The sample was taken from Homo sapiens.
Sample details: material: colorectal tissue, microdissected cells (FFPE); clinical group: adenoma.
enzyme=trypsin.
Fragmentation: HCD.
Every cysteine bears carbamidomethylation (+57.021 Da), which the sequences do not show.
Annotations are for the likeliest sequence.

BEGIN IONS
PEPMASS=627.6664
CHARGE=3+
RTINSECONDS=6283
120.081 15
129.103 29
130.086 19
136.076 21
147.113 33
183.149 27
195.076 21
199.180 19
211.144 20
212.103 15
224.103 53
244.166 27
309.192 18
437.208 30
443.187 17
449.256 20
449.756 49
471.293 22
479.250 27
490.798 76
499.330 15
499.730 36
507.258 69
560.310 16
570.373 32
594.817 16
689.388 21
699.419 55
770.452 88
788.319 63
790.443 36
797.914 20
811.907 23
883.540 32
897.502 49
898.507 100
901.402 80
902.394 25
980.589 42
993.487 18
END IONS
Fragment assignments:
  147.113 y1
  244.166 y2
  499.330 y4
  570.373 y5
  699.419 y6
  770.452 y7
  883.540 y8
  980.589 y9
  490.798 y9++
  560.310 y15+++
  788.319 b7
  901.402 b8
  499.730 b9++
  129.103 y1-H2O
  130.086 y1-NH3
  183.149 internal LP-CO
  211.144 internal LP
Suggested sequence: SN[+0.9840]GREQDLPLAEAVRPK [leaning, 80%]; alternatively SNGREQ[+0.9840]DLPLAEAVRPK [doubtful, 15%]
From protein: Synapse-associated protein 1 (SYAP1, Q96A49) | Residues: 231-247 | Protein's organism: Homo sapiens | Neutral mass: 1879.977 Da